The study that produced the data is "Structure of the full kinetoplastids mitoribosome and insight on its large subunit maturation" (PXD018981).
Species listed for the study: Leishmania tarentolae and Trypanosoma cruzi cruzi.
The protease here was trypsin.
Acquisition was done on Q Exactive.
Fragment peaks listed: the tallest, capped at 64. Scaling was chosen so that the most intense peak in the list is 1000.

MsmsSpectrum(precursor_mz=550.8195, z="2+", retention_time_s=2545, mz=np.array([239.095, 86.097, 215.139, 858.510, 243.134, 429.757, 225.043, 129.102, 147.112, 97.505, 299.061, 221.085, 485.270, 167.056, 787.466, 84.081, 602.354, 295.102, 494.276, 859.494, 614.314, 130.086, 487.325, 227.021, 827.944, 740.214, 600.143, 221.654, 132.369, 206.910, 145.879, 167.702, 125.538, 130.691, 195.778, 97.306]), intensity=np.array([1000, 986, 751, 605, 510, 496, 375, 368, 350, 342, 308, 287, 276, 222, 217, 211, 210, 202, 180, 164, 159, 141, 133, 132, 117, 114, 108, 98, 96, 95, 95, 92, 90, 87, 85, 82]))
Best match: LEAGKDVQLK (prob. 99%)
Mods: none
Molecular formula: C48H85N13O16
Monoisotopic mass: 1099.6237 Da
Mass error: +0.7 ppm
Explained intensity: 57%
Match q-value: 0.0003
Observed mass: 1099.624 Da
Annotation: 84.08 is imm K-NH3; 86.10 is imm L/I; 129.10 is y1-H2O; 130.09 is y1-NH3; 147.11 is y1; 215.14 is a2; 243.13 is b2; 429.76 is y8++; 485.27 is y9-H2O++; 487.33 is y4; 494.28 is y9++; 602.35 is y5; 614.31 is b6; 787.47 is y7; 858.51 is y8